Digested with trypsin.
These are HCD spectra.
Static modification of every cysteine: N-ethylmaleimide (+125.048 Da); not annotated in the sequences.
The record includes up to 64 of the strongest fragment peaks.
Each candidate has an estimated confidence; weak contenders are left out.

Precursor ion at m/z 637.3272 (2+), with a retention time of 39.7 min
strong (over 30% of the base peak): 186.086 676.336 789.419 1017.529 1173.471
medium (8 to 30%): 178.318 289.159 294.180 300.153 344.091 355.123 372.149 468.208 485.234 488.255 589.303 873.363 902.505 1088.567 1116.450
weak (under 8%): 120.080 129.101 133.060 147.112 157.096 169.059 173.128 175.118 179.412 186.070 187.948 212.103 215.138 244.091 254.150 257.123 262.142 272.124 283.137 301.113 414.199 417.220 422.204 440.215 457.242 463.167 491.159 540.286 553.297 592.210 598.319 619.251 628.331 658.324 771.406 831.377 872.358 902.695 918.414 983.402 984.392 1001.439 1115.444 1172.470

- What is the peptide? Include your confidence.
  1. ANADLLSTAQGGR: near certain

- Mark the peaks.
  175.118 = y1, 289.159 = y3, 417.220 = y4, 488.255 = y5, 589.303 = y6, 676.336 = y7, 789.419 = y8, 902.505 = y9, 1017.529 = y10, 1088.567 = y11, 186.086 = b2, 257.123 = b3, 372.149 = b4, 485.234 = b5, 598.319 = b6, 658.324 = y7-H2O, 771.406 = y8-H2O, 169.059 = b2-NH3, 355.123 = b4-NH3, 468.208 = b5-NH3, 457.242 = a5, 300.153 = int. ADL, 301.113 = int. NAD, 414.199 = int. NADL

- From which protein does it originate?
  BY PROTMAP: gi|472582342|gb|EMS20034.1| R3H domain containing protein [Rhodosporidium toruloides NP11] gi|647400247|emb|CDR45534.1| RHTO0S11e01728g1_1 [Rhodosporidium toruloides] (FGENESH: predicted gene_3.61, A0A0K3C7Q6, Rhodotorula toruloides), residues 783 to 795 (other genes whose proteins hold it: 3).

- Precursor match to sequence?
  The calculated m/z is 637.3284, so the error is -1.9 ppm.

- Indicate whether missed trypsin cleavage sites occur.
  Missed sites: 0.